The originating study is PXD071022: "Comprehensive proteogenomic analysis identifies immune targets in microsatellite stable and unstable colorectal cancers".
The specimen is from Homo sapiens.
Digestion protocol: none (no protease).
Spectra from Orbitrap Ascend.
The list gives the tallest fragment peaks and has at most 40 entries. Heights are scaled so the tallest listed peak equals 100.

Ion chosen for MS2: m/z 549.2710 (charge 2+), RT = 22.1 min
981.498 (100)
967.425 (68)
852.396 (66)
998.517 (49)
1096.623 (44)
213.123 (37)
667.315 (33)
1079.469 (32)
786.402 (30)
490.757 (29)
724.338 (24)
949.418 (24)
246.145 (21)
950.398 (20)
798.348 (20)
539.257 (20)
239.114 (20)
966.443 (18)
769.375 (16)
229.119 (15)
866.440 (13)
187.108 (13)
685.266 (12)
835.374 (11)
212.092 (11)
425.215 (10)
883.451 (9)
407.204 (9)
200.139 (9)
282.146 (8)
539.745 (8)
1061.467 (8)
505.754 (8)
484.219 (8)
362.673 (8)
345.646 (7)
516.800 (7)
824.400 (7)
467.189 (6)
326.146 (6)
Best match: THSVNQGQNI [0.99]
Molecular formula: C44H72N16O17 | Calculated mass: 1096.5261 Da | Precursor error: +1.2 ppm | Explained intensity: 34% | Neutral mass: 1096.527 Da | Order not fixed by the main ion series: T1-H2
Fragment assignments: 229.119 = y2-NH3+, 239.114 = b2+, 246.145 = y2+, 326.146 = b3+, 362.673 = b7++, 407.204 = b4-H2O+, 425.215 = b4+, 539.257 = b5+, 667.315 = b6+, 724.338 = b7+, 824.400 = a8+, 835.374 = b8-NH3+, 852.396 = b8+, 949.418 = b9-NH3+, 966.443 = b9+